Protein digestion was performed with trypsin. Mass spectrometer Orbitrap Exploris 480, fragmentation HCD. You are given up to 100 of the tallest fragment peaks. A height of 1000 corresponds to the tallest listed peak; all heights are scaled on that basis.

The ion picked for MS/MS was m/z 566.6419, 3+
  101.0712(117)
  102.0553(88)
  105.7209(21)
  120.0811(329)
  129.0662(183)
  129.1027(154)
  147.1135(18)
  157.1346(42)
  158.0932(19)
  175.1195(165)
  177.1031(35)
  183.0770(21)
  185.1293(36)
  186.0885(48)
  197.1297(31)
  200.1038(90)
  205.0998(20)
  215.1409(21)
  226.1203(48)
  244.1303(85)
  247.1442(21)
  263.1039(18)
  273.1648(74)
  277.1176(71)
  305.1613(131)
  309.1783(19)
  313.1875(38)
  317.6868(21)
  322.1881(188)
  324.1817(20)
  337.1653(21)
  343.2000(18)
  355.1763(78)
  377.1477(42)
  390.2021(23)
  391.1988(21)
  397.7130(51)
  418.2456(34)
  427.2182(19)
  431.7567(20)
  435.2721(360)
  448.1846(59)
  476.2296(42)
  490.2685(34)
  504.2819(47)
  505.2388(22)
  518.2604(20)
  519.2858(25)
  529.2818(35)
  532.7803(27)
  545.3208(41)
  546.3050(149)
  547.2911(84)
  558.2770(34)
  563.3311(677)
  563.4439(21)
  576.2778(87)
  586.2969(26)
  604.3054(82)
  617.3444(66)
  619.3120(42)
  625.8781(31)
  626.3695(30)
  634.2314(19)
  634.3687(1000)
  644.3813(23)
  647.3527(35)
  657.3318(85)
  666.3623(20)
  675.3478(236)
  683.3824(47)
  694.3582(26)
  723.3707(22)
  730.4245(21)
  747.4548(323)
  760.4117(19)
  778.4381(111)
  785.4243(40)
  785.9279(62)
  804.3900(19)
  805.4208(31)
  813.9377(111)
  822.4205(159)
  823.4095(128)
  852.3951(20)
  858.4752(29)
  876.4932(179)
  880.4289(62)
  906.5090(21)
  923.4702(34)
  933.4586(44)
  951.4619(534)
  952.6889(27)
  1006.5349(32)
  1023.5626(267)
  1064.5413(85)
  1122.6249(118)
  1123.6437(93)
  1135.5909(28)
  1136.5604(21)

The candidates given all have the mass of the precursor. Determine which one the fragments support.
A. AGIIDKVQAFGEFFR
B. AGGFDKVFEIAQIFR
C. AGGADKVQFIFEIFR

Best fit: B
b and y ions that find a matching peak: 5 for A, 25 for B and 7 for C.

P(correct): 0.99
Peak assignments: y1 (175.1195), y2 (322.1881), y3 (435.2721), y4 (563.3311), y5 (634.3687), y5^2 (317.6868), y6 (747.4548), y7 (876.4932), y8 (1023.5626), y9 (1122.6249), y10^2 (625.8781), y11^2 (683.3824), y13^2 (785.4243), y14^2 (813.9377), b2 (129.0662), b3 (186.0885), b5 (448.1846), b6 (576.2778), b7 (675.3478), b8 (822.4205), b9 (951.4619), b9^2 (476.2296), b10 (1064.5413), b10^2 (532.7803), b11 (1135.5909), y2-NH3 (305.1613), y3-NH3 (418.2456), y4-H2O (545.3208), y4-NH3 (546.3050), y5-NH3 (617.3444), y5-NH3^2 (309.1783), y6-NH3 (730.4245), y7-H2O (858.4752), y8-NH3 (1006.5349), y14-NH3^2 (805.4208), b6-H2O (558.2770), b7-H2O (657.3318), b9-H2O (933.4586), a2 (101.0712), a3 (158.0932), a7 (647.3527), a9 (923.4702), internal-IA-CO (157.1346), internal-GF-CO (177.1031), internal-IA (185.1293), internal-AQ (200.1038), internal-GF (205.0998), internal-DK (244.1303), internal-VF (247.1442), internal-FD (263.1039), internal-FE (277.1176), internal-IAQ (313.1875), internal-DKV (343.2000), internal-GGFD (377.1477), internal-FEI (390.2021), internal-FDK (391.1988), internal-FDKV (490.2685), internal-KVFE (504.2819), imm E (102.0553), imm F (120.0811), y13^2 13C (785.9279)